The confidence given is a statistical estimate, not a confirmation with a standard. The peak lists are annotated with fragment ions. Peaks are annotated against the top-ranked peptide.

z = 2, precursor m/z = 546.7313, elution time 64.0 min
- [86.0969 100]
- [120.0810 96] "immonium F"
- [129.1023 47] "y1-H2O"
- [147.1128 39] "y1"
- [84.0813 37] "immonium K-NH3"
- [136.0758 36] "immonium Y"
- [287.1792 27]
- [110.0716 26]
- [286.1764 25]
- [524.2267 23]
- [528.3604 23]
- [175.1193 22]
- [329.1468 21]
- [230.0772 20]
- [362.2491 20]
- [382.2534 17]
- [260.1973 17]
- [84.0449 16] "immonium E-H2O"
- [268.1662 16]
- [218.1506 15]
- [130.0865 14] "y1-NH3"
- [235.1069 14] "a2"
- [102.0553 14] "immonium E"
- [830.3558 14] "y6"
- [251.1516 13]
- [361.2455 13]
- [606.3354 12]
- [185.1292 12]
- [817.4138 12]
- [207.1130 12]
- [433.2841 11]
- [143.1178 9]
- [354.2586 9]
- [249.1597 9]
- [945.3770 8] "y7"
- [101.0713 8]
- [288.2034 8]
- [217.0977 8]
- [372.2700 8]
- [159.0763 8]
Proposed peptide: FDYDEFEK (0.70)
Observed mass: 1091.448 Da

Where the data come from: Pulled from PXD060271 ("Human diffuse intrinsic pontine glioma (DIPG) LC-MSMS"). The sample analysed here came from Homo sapiens. Sample details: material: cells; extract: anti-Flag immunoprecipitation. Peptides were generated by digestion with trypsin. Data were collected with HCD fragmentation on Q Exactive HF.